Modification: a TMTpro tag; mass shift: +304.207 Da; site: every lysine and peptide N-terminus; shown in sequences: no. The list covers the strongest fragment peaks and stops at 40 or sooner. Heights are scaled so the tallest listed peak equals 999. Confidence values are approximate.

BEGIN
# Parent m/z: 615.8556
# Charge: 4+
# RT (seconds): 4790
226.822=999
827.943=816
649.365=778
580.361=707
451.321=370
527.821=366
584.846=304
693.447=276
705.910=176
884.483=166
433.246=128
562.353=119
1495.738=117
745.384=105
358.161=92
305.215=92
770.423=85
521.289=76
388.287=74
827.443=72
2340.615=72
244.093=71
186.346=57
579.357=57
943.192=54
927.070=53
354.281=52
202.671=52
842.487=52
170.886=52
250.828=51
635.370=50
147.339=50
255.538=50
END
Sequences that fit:
* SETKNELEDLLEK (almost certain)
Modified residues: only the fixed ones
Chemical formula: C89[13C]21H185N19[15N]6O36
Calculated monoisotopic mass: 2459.3941 Da
Precursor mass error: -0.3 ppm
Bond coverage: 10 of 12
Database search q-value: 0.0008
Neutral mass: 2459.393 Da
Fragment matches: NE internal at 244.093, whole tag at 305.215, LED internal at 358.161, y(1) at 451.321, b(2) at 521.289, b(4)++ at 527.821, y(2)-H2O at 562.353, y(2) at 580.361, b(5)++ at 584.846, b(6)++ at 649.365, y(3) at 693.447, b(7)++ at 705.910, b(8)++ at 770.423, b(9)++ at 827.943, b(10)++ at 884.483

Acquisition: Protease used: trypsin. MS instrument: Orbitrap Fusion Lumos.